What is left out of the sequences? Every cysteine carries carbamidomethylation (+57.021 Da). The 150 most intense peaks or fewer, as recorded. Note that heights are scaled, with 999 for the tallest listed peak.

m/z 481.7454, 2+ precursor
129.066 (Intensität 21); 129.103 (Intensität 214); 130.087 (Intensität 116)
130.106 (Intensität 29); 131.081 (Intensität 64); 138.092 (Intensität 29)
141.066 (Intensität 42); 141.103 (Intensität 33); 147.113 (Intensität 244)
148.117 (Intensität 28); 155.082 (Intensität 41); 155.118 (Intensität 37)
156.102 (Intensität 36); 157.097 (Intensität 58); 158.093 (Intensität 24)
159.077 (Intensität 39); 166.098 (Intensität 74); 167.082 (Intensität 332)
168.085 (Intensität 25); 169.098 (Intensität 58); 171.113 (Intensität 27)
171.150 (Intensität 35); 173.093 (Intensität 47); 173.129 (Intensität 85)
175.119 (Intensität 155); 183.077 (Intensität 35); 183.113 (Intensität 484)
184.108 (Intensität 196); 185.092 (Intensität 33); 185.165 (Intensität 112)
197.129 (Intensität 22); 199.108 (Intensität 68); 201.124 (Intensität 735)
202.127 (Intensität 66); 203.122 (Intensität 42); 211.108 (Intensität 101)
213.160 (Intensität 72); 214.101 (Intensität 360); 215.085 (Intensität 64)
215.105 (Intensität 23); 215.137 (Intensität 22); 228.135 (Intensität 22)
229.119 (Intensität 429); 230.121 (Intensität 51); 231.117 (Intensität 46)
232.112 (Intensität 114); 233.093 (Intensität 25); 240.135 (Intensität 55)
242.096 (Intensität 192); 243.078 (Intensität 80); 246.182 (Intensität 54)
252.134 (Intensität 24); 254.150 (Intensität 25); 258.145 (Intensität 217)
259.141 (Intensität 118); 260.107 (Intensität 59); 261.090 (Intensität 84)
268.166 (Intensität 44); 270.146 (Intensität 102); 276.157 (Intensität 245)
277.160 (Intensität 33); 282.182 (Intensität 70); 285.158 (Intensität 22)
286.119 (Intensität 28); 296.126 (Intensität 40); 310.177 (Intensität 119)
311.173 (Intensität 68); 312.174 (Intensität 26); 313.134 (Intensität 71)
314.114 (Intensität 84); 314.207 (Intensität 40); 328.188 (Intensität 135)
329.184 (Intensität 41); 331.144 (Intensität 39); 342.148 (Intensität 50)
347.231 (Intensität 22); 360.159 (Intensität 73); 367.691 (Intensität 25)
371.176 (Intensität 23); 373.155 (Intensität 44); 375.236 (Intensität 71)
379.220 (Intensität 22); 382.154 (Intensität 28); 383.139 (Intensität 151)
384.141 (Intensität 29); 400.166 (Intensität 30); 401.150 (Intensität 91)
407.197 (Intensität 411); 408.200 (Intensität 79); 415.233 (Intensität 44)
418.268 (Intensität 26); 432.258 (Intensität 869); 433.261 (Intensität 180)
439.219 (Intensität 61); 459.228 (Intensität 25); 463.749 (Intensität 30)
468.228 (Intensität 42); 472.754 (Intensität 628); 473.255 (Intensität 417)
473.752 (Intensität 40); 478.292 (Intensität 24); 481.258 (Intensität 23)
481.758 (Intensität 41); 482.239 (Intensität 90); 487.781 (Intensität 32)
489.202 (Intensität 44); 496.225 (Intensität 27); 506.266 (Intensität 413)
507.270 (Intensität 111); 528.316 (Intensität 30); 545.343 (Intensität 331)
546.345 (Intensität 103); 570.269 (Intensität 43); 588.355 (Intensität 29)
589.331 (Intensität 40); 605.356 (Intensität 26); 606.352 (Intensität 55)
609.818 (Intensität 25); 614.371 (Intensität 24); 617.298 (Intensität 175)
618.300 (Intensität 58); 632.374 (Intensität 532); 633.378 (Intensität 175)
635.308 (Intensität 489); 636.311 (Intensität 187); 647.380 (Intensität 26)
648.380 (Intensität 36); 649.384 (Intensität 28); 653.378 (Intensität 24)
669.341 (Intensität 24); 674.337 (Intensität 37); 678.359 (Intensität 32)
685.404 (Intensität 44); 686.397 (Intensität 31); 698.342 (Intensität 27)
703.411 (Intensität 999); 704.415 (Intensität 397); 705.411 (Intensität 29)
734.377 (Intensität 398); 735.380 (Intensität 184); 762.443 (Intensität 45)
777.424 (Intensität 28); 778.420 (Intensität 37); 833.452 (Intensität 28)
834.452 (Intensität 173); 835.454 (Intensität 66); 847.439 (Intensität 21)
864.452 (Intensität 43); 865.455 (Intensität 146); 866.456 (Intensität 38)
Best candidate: EVVEVMEK
Confidence: near certain, 99%
PTMs: none
Theoretical neutral mass: 961.4790 Da
Precursor mass error: -2.9 ppm
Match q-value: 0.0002
Annotation:
201.124,a2
635.308,y5
229.119,b2
506.266,y4
407.197,y3
734.377,y6
276.157,y2
147.113,y1
258.145,y2-H2O
129.103,y1-H2O
636.311,y5 13C
735.380,y6 13C
617.298,y5-H2O
328.188,b3
310.177,b3-H2O
130.087,y1-NH3
507.270,y4 13C
211.108,b2-H2O
408.200,y3 13C
360.159,int EVM
202.127,a2 13C
439.219,b4-H2O
618.300,y5-H2O 13C
230.121,b2 13C
342.148,int EVM-H2O
489.202,int EVME
277.160,y2 13C
130.106,y1-H2O 13C
833.452,y7
148.117,y1 13C
367.691,y6^2
459.228,int VEVM

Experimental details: Taxon: Moorella thermoacetica ATCC 39073. The sample: strain: ATCC 39073. Digestion of the proteins employed trypsin. Fragmentation was carried out by HCD, with Orbitrap Fusion Lumos as the instrument.